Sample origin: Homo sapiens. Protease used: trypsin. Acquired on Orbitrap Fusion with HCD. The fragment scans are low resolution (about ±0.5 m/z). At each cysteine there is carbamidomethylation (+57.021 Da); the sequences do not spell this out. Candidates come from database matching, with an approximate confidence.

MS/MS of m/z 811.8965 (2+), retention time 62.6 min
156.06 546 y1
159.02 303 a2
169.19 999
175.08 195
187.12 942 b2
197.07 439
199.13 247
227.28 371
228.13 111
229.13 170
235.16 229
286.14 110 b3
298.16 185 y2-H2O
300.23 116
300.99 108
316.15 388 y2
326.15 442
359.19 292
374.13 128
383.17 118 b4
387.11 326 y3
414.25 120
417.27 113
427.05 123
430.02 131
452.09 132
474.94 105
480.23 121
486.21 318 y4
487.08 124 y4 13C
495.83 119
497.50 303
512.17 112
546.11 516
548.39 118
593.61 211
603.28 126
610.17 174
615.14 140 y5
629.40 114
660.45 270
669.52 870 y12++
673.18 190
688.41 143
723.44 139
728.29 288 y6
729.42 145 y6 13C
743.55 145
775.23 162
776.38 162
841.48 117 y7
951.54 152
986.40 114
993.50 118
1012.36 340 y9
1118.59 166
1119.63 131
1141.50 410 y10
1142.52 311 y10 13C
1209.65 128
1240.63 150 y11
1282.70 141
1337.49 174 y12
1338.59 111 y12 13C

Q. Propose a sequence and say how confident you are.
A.
- GEVPVEGNLLEVACH	0.99

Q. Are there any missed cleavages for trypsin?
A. No.

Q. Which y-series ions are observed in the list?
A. y1, y2, y3, y4, y5, y6, y7, y9, y10, y11 and y12.

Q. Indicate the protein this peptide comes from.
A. Supervillin (SVIL, O95425), residues 1888 to 1902.

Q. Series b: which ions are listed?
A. b2, b3 and b4.